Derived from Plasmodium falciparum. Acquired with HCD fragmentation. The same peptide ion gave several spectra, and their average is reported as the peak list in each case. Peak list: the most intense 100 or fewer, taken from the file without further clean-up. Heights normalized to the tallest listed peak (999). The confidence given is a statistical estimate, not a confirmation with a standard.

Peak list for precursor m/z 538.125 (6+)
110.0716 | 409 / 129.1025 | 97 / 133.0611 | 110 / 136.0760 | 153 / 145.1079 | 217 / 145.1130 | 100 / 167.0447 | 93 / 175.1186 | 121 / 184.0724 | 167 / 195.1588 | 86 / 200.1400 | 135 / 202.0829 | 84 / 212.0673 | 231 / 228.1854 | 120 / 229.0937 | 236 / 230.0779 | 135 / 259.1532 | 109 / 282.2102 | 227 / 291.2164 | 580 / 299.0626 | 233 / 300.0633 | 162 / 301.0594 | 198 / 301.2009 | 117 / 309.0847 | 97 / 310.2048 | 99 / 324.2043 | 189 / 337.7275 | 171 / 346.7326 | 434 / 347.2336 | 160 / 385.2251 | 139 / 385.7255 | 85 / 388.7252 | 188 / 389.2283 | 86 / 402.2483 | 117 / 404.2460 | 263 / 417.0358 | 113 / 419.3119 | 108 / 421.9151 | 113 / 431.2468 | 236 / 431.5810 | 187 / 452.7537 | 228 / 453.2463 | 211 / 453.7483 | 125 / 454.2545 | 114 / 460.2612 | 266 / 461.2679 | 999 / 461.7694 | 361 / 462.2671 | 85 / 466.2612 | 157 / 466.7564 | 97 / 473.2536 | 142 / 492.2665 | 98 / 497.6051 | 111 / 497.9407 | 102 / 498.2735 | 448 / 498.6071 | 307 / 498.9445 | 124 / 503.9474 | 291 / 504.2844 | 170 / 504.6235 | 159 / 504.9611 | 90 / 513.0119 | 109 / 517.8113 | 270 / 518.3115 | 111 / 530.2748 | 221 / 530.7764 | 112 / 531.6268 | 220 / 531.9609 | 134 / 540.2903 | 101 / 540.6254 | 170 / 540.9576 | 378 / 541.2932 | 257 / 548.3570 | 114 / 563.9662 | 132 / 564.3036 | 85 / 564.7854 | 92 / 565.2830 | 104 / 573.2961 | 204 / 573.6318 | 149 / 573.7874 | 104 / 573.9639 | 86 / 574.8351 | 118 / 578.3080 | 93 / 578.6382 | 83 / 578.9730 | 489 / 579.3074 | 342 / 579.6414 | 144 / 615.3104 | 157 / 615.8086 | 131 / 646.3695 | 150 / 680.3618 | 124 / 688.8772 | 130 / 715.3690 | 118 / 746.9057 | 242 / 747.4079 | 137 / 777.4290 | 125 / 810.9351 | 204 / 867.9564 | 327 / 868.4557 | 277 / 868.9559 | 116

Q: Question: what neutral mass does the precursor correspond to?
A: M = (m/z − 1.00728) × 6 = 3222.706 Da.

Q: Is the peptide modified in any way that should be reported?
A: Yep: an iTRAQ 4-plex tag on the N-terminus, an iTRAQ 4-plex tag on K1, an iTRAQ 4-plex tag on K7, an iTRAQ 4-plex tag on K20 and an iTRAQ 4-plex tag on K21.

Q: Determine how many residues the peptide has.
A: Residues: 21.

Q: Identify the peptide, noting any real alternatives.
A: [+144.1021]-K[+144.1021]TEEENK[+144.1021]SNQNINNNINDEK[+144.1021]K[+144.1021], probability 99%

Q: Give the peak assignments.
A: {"461.2679": "y(5)++", "291.2164": "y(1)", "578.9730": "b(11)+++", "498.2735": "b(9)+++", "346.7326": "y(3)++", "540.9576": "b(10)+++", "461.7694": "y(5)++ isotope", "579.3074": "b(11)+++ isotope", "867.9564": "b(11)++", "498.6071": "b(9)+++ isotope", "868.4557": "b(11)++ isotope", "517.8113": "y(6)++", "460.2612": "b(8)+++", "404.2460": "y(4)++", "541.2932": "b(10)+++ isotope", "746.9057": "b(9)++", "431.2468": "b(7)+++", "229.0937": "int NN", "452.7537": "y(5)-NH3++", "282.2102": "y(2)++", "145.1079": "intact tag", "453.2463": "b(5)++", "810.9351": "b(10)++", "324.2043": "b(3)++", "388.7252": "b(4)++", "431.5810": "b(7)+++ isotope", "337.7275": "y(3)-H2O++", "184.0724": "int SN-H2O", "347.2336": "y(3)++ isotope", "646.3695": "b(7)++", "579.6414": "b(11)+++ 2nd isotope", "747.4079": "b(9)++ isotope", "230.0779": "int ND", "688.8772": "y(9)++", "453.7483": "b(5)++ isotope", "680.3618": "y(9)-NH3++", "498.9445": "b(9)+++ 2nd isotope", "574.8351": "y(7)++", "402.2483": "int EK[+144.1021]", "868.9559": "b(11)++ 2nd isotope", "454.2545": "b(5)++ 2nd isotope", "518.3115": "y(6)++ isotope", "389.2283": "b(4)++ isotope", "462.2671": "y(5)++ 2nd isotope", "202.0829": "int SN"}